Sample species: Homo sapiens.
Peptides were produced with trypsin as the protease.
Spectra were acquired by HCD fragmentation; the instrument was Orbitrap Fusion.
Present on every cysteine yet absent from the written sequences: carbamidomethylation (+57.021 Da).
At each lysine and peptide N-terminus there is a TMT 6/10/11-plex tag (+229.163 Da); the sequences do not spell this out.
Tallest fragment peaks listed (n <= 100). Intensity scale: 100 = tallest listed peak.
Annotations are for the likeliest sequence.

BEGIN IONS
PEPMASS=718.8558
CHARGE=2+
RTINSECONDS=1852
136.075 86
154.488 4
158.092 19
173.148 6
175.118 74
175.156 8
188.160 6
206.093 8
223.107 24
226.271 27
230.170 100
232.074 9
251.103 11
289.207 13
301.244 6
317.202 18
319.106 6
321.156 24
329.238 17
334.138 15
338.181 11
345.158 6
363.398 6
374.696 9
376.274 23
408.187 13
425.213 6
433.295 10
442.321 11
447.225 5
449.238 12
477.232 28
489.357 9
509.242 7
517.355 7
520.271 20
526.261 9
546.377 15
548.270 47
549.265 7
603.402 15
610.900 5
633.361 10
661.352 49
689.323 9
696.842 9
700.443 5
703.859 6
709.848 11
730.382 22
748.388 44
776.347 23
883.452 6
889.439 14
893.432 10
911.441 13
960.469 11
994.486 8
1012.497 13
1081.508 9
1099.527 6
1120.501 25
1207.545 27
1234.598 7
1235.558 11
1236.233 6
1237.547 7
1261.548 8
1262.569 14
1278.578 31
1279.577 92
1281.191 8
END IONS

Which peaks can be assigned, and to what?
y(1) (175.12), y(2) (338.18), y(3) (425.21), y(4) (526.26), y(5) (689.32), y(6) (776.35), y(7) (889.44), y(8) (960.47), y(9) (1120.50), b(1) (317.20), b(2) (477.23), b(3) (548.27), b(4) (661.35), b(5) (748.39), b(6) (911.44), b(7) (1012.50), b(8) (1099.53), y(1)-NH3 (158.09), y(2)-NH3 (321.16), y(3)-NH3 (408.19), b(5)-H2O (730.38), b(6)-H2O (893.43), b(7)-H2O (994.49), b(8)-H2O (1081.51), a(1) (289.21), a(2) (449.24), a(3) (520.27), a(4) (633.36), a(6) (883.45), parent-H2O^2 (709.85), internal SY-CO (223.11), internal CA (232.07), internal SY (251.10), internal CAI (345.16), imm(Y) (136.08), cleaved tag (230.17)

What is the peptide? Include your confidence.
1. SCAISYTSYR: confident, 99%

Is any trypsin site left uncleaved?
No.

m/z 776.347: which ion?
The ion observed at m/z 776.347 is y(6). It represents the last 6 residues (SYTSYR), charge 1+.

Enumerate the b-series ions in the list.
b1, b2, b3, b4, b5, b6, b7 and b8.

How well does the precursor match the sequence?
The calculated value is m/z 718.8557, and the resulting error is +0.1 ppm.